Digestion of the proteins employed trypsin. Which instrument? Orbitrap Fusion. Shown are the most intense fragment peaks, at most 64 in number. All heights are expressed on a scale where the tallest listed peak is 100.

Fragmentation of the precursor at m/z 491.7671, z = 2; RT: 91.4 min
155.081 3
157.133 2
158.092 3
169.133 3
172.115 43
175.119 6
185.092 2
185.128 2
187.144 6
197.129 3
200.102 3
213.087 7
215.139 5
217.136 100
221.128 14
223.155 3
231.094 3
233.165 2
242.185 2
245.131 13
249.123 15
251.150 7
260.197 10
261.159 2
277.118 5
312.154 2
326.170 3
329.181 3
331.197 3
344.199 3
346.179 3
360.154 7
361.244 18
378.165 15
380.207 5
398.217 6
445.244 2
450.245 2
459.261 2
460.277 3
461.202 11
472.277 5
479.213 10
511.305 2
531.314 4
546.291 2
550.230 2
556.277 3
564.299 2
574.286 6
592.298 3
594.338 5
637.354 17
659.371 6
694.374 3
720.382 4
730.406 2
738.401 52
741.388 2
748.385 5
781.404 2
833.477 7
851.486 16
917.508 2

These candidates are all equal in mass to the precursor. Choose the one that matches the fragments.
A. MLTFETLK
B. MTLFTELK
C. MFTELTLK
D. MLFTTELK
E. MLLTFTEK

It's A: MLTFETLK. Matching the b and y ions to the spectrum gives 7 for A, 4 for B, 3 for C, 4 for D and 4 for E.

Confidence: secure
Fragment ions: 260.197: y2; 361.244: y3; 637.354: y5; 738.401: y6; 851.486: y7; 245.131: b2; 346.179: b3; 242.185: y2-H2O; 472.277: y4-H2O; 833.477: y7-H2O; 217.136: a2; 187.144: internal LT-CO; 197.129: internal LT-H2O; 215.139: internal LT; 221.128: internal TF-CO; 249.123: internal TF; 277.118: internal FE; 360.154: internal TFE-H2O; 378.165: internal TFE; 479.213: internal TFET